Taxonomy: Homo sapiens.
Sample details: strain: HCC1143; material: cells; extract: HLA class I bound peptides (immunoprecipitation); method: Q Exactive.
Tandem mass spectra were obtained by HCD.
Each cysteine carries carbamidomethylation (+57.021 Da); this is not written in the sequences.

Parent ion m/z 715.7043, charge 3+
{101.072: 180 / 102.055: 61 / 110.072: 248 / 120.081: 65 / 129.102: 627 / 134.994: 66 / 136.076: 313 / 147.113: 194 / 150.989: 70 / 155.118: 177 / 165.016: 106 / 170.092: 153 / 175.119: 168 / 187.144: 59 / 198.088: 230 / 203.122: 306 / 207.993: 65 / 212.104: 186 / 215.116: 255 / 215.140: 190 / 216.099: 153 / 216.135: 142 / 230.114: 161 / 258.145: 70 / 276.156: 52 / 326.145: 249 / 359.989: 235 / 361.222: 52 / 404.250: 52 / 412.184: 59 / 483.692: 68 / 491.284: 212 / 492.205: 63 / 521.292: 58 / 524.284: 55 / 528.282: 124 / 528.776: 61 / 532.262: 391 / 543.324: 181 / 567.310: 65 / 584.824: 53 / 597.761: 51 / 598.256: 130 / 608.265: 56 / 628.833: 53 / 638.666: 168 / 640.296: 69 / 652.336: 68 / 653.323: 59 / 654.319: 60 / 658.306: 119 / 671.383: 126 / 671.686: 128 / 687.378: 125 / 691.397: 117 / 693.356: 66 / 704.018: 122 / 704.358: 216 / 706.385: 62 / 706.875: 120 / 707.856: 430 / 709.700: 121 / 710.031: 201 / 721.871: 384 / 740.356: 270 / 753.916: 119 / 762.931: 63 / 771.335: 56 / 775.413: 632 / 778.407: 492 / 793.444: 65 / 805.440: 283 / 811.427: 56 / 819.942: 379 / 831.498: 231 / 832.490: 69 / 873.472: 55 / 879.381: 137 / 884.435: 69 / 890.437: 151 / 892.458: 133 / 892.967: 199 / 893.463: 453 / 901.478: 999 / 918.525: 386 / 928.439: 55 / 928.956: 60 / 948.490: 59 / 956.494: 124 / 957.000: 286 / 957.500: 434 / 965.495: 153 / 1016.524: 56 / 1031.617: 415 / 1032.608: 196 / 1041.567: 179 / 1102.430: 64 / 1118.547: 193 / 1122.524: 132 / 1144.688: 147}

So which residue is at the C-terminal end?
K = lysine.

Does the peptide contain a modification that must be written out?
No modification to report.

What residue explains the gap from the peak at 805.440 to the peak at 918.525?
Gap of 113.085 observed, consistent with residue mass 113.084 for leucine or isoleucine (L/I).

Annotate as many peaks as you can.
147.113 y1 | 276.156 y2 | 404.250 y3 | 491.284 y4 | 691.397 y6 | 805.440 y7 | 918.525 y8 | 1031.617 y9 | 1144.688 y10 | 819.942 y14 2+ | 901.478 y15 2+ | 965.495 y16 2+ | 216.099 b3 | 129.102 y1-H2O | 258.145 y2-H2O | 753.916 y13-NH3 2+ | 811.427 y14-NH3 2+ | 892.458 y15-H2O 2+ | 892.967 y15-NH3 2+ | 956.494 y16-H2O 2+ | 957.000 y16-NH3 2+ | 198.088 b3-H2O | 326.145 b4-H2O | 492.205 b9-H2O 2+ | 709.700 prec-H2O 3+ | 710.031 prec-NH3 3+ | 101.072 imm Q | 102.055 imm E | 110.072 imm H | 136.076 imm Y | 957.500 y16-NH3 2+ M+1

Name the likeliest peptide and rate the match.
GGTQYDQNHIILNTVSKEK
How sure: almost certain, 99%

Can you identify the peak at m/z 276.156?
It is y2 at m/z 276.156: the last 2 residues (EK), charge 1+.